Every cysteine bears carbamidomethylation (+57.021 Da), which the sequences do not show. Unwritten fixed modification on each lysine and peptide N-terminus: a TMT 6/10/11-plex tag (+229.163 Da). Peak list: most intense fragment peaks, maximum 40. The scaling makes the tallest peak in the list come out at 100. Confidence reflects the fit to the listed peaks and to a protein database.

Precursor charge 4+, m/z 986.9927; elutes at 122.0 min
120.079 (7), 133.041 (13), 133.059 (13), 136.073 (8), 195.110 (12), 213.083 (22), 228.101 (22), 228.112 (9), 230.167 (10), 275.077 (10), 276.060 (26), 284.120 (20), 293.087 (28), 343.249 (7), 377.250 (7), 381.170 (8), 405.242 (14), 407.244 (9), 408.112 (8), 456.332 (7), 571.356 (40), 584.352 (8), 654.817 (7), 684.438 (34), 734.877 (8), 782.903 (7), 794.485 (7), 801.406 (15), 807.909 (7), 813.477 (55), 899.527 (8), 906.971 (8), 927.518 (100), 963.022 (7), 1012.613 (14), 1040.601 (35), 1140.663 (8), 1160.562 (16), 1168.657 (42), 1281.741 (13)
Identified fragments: [(133.059, "y1"), (293.087, "y2"), (408.112, "y3"), (343.249, "b1"), (456.332, "b2"), (571.356, "b3"), (684.438, "b4"), (813.477, "b5"), (927.518, "b6"), (1040.601, "b7"), (1168.657, "b8"), (1281.741, "b9"), (275.077, "y2-H2O"), (276.060, "y2-NH3"), (899.527, "a6"), (1012.613, "a7"), (1140.663, "a8"), (195.110, "int(PP)"), (213.083, "int(PD)"), (284.120, "int(PDA)"), (381.170, "int(PDAP)"), (405.242, "int(PPPI)"), (584.352, "int(PKE)"), (794.485, "int(PIPKE)"), (120.079, "imm(F)"), (133.041, "imm(C(cam))"), (136.073, "imm(Y)"), (230.167, "tag ion")]
Peptide call: LLDLENIQIPDAPPPIPKEPSNYDFVYDCN, probability 90%
Modified residues: only the fixed ones; Precursor mass error: -13.7 ppm; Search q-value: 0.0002; Protein: Engulfment and cell motility protein 1 (Elmo1, Q8BPU7); Precursor neutral mass: 3943.942 Da; Residues the ladder does not order: P10-Y27

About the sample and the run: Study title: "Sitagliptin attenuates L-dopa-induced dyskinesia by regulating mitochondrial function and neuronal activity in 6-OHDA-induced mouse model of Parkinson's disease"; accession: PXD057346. The sample originates from Mus musculus. Recorded for this sample: run type: fraction series; material: striatum; mixed conditions: vehicle + L-dopa and sitagliptin + L-dopa; fraction: fraction 05. The enzyme used for digestion was trypsin. MS instrument: Orbitrap Exploris 240 | fragmentation: HCD.